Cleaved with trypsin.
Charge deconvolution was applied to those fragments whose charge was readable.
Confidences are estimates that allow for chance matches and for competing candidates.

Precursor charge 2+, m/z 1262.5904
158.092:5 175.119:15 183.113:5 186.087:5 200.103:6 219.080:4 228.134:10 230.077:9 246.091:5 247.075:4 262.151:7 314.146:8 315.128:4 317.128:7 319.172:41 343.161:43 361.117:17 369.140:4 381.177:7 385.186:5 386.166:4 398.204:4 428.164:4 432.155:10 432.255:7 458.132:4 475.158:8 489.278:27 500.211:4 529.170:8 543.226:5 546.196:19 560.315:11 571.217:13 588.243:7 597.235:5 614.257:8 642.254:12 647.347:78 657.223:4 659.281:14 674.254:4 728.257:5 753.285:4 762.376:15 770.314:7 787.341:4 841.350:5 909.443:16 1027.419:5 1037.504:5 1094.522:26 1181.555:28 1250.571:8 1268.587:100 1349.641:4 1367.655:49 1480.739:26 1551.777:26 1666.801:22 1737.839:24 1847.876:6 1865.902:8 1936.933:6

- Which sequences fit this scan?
  INDMNAQADALVSSGQFDSAGIGSR, 99%

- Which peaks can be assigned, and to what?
  y1 175.119, y2 262.151, y3 319.172, y4 432.255, y5 489.278, y6 560.315, y7 647.347, y8 762.376, y9 909.443, y10 1037.504, y11 1094.522, y12 1181.555, y13 1268.587, y14 1367.655, y15 1480.739, y16 1551.777, y17 1666.801, y18 1737.839, y19 1865.902, y20 1936.933, b2 228.134, b3 343.161, b5 588.243, b6 659.281, b7 787.341, y1-NH3 158.092, y13-H2O 1250.571, y14-H2O 1349.641, y19-H2O 1847.876, b5-NH3 571.217, b6-NH3 642.254, b7-NH3 770.314, b8-NH3 841.350, b10-NH3 1027.419, int. NA 186.087, int. AQ 200.103, int. DM-CO 219.080, int. ND 230.077, int. MN 246.091, int. DM 247.075, int. NAQ 314.146, int. QAD 315.128, int. MNA 317.128, int. NDM 361.117, int. NAQA 385.186, int. AQAD 386.166, int. DMNA 432.155, int. NDMN 475.158